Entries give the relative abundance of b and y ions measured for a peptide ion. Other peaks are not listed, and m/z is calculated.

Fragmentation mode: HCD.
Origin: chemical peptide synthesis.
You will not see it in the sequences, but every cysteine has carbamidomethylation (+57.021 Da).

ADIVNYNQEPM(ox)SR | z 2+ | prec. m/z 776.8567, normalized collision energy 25
175.119 / 2 <y1> | 187.071 / 1 <b2> | 262.151 / 4 <y2>
300.155 / 61 <b3> | 399.224 / 23 <b4> | 506.239 / 79 <y4>
513.267 / 13 <b5> | 520.727 / 2 <y8²⁺> | 577.748 / 12 <y9²⁺>
627.283 / 19 <y10²⁺> | 635.282 / 33 <y5> | 676.330 / 18 <b6>
683.825 / 10 <y11²⁺> | 763.340 / 26 <y6> | 790.373 / 4 <b7>
877.383 / 68 <y7> | 918.432 / 10 <b8> | 1040.447 / 48 <y8>
1047.474 / 20 <b9> | 1154.490 / 100 <y9> | 1253.558 / 17 <y10>

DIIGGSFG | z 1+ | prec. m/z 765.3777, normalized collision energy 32
223.108 / 58 <y2> | 229.118 / 100 <b2> | 310.140 / 14 <y3>
342.202 / 22 <b3> | 367.161 / 5 <y4> | 399.224 / 12 <b4>
424.183 / 12 <y5> | 456.245 / 17 <b5> | 537.267 / 16 <y6>
543.277 / 11 <b6>

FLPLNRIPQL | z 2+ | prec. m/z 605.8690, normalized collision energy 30
132.102 / 2 <y1> | 260.160 / 2 <y2> | 261.160 / 13 <b2>
357.213 / 28 <y3> | 358.213 / 5 <b3> | 470.297 / 2 <y4>
475.793 / 100 <y8²⁺> | 476.292 / 40 <b8²⁺> | 532.335 / 3 <y9²⁺>
626.398 / 2 <y5> | 740.441 / 17 <y6> | 741.441 / 9 <b6>
853.525 / 9 <y7> | 854.525 / 11 <b7> | 950.578 / 57 <y8>
951.577 / 21 <b8>

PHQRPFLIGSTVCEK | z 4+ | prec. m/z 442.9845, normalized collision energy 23
147.113 / 6 <y1> | 218.597 / 4 <y3²⁺> | 235.119 / 11 <b2>
268.131 / 9 <y4²⁺> | 276.155 / 7 <y2> | 318.655 / 7 <y5²⁺>
362.171 / 1 <y6²⁺> | 382.204 / 8 <b6²⁺> | 436.186 / 100 <y3>
438.746 / 83 <b7²⁺> | 495.288 / 22 <b8²⁺> | 519.279 / 3 <b4>
523.798 / 46 <b9²⁺> | 535.254 / 51 <y4> | 557.959 / 4 <y14³⁺>
567.314 / 24 <b10²⁺> | 617.838 / 19 <b11²⁺> | 636.302 / 16 <y5>
703.877 / 3 <y12²⁺> | 723.334 / 4 <y6> | 763.400 / 1 <b6>
780.356 / 7 <y7> | 876.484 / 5 <b7>

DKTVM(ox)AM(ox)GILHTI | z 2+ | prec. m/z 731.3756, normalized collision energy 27
132.102 / 3 <y1> | 233.150 / 17 <y2> | 244.129 / 37 <b2>
345.177 / 21 <b3> | 370.208 / 46 <y3> | 444.245 / 18 <b4>
483.293 / 15 <y4> | 490.233 / 2 <b9²⁺> | 509.757 / 4 <y9²⁺>
559.291 / 3 <y10²⁺> | 591.281 / 9 <b5> | 609.815 / 7 <y11²⁺>
615.305 / 97 <b11²⁺> | 653.398 / 10 <y6> | 662.318 / 5 <b6>
665.828 / 100 <b12²⁺> | 673.862 / 18 <y12²⁺> | 800.433 / 8 <y7>
809.353 / 7 <b7> | 871.471 / 18 <y8> | 979.459 / 18 <b9>
1018.506 / 22 <y9> | 1092.543 / 41 <b10> | 1117.574 / 12 <y10>
1218.622 / 20 <y11> | 1229.602 / 4 <b11>

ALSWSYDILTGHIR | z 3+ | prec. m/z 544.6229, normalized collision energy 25
175.119 / 4 <y1> | 185.128 / 46 <b2> | 272.160 / 10 <b3>
288.203 / 3 <y2> | 292.169 / 3 <y5²⁺> | 348.711 / 3 <y6²⁺>
405.253 / 4 <y7²⁺> | 425.262 / 3 <y3> | 462.767 / 4 <y8²⁺>
482.283 / 14 <y4> | 544.298 / 14 <y9²⁺> | 583.331 / 23 <y5>
587.814 / 54 <y10²⁺> | 672.833 / 2 <b12²⁺> | 680.854 / 28 <y11²⁺>
696.415 / 16 <y6> | 724.370 / 100 <y12²⁺> | 780.912 / 2 <y13²⁺>
809.499 / 5 <y7> | 924.526 / 7 <y8> | 1087.589 / 4 <y9>
1174.621 / 9 <y10>

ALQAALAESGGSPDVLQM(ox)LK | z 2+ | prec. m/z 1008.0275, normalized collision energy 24
147.113 / 8 <y1> | 185.128 / 6 <b2> | 260.197 / 10 <y2>
313.187 / 27 <b3> | 384.224 / 31 <b4> | 407.232 / 17 <y3>
455.261 / 60 <b5> | 535.291 / 31 <y4> | 568.345 / 67 <b6>
639.382 / 56 <b7> | 648.375 / 38 <y5> | 747.443 / 12 <y6>
768.425 / 54 <b8> | 855.457 / 23 <b9> | 912.479 / 8 <b10>
915.967 / 15 <y18²⁺> | 959.523 / 100 <y8> | 969.500 / 13 <b11>
1046.555 / 25 <y9> | 1056.532 / 29 <b12> | 1103.577 / 48 <y10>
1160.598 / 79 <y11> | 1247.630 / 92 <y12> | 1367.680 / 8 <b15>
1376.673 / 81 <y13> | 1447.710 / 85 <y14> | 1560.794 / 38 <y15>
1631.831 / 15 <y16> | 1702.868 / 12 <y17>

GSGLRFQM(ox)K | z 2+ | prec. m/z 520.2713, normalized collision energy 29
145.061 / 18 <b2> | 147.113 / 50 <y1> | 202.082 / 3 <b3>
294.148 / 41 <y2> | 315.166 / 2 <b4> | 363.192 / 2 <y5²⁺>
373.701 / 12 <b7²⁺> | 419.734 / 2 <y6²⁺> | 422.207 / 2 <y3>
447.219 / 14 <b8²⁺> | 448.245 / 33 <y7²⁺> | 471.267 / 40 <b5>
491.761 / 24 <y8²⁺> | 569.275 / 11 <y4> | 618.336 / 21 <b6>
725.376 / 15 <y5> | 746.394 / 100 <b7> | 838.460 / 5 <y6>
893.430 / 39 <b8> | 895.482 / 16 <y7>

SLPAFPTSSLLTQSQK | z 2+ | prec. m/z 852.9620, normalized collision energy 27
147.113 / 1 <y1> | 201.123 / 4 <b2> | 298.176 / 5 <b3>
362.203 / 4 <y3> | 369.213 / 12 <b4> | 490.262 / 3 <y4>
516.282 / 11 <b5> | 591.310 / 7 <y5> | 595.325 / 12 <y11²⁺>
668.859 / 23 <y12²⁺> | 704.394 / 4 <y6> | 752.904 / 100 <y14²⁺>
817.478 / 2 <y7> | 904.510 / 4 <y8> | 991.542 / 3 <y9>
1092.589 / 4 <y10> | 1189.642 / 78 <y11> | 1336.711 / 9 <y12>
1407.748 / 3 <y13> | 1504.801 / 4 <y14>